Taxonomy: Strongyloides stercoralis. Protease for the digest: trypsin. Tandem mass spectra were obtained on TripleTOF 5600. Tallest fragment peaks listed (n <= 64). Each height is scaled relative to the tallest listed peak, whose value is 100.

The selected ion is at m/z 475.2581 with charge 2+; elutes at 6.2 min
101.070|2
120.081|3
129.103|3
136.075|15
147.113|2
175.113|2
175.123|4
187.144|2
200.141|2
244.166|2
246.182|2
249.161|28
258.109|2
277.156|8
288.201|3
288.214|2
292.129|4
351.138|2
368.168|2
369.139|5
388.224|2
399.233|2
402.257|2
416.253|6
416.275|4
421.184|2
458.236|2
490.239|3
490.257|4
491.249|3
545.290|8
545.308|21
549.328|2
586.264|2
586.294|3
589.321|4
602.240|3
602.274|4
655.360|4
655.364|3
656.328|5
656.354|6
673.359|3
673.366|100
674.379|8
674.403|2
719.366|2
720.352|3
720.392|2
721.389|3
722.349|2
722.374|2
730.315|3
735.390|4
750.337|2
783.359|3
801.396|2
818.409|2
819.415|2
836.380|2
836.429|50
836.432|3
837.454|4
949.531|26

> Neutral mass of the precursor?
It comes to 948.502 Da, via (m/z − 1.00728) × 2.

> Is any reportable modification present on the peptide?
No reportable modification.

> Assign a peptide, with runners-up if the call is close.
IYQEQLR
Conf.: very strong
Other contenders: none in contention

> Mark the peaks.
Imm-Q 101.070; Imm-Y 136.075; a2+ 249.161; int. QE 258.109; b2+ 277.156; y2+ 288.201; int. YQ 292.129; y3-NH3+ 399.233; y4+ 545.308; y5-H2O+ 655.360; y5+ 673.366; y6+ 836.429